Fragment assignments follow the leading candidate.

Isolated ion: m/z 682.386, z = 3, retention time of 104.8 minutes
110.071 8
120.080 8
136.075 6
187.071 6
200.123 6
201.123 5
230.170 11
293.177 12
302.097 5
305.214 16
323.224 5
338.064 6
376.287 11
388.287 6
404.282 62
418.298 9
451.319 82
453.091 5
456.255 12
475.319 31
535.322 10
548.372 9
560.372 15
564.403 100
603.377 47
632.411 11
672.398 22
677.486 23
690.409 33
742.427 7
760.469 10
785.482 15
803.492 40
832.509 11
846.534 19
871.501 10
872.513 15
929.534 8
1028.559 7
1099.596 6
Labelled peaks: y1 at 451.319, y2 at 564.403, y3 at 677.486, b1 at 404.282, b2 at 475.319, b3 at 603.377, b4 at 690.409, b5 at 803.492, b4-H2O at 672.398, b5-H2O at 785.482, a1 at 376.287, internal GE at 187.071, internal SL at 201.123, internal GED at 302.097, internal C(triox)GE at 338.064, internal C(triox)GED at 453.091, intact tag at 305.214
Ranked matches:
1. (tmtpro)-VAQSLC(triox)GEDLIIK(tmtpro) (confidence 85%)
2. another sequence or form (confidence 15%)
Mods: a TMTpro tag on the N-terminus, trioxidation on C6 and a TMTpro tag on K13
Molecular formula: C76[13C]14H155N17[15N]4O29S
Share of listed intensity explained: 70%
Species: Mus musculus
Observed mass: 2044.136 Da
Stretches of unproven order: C6-L10

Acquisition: Taxon: Mus musculus. Sample details: material: chondrocytes; extract: total protein (unenriched); fraction: 01. The proteins were cleaved with trypsin. Measured on Orbitrap Fusion Lumos.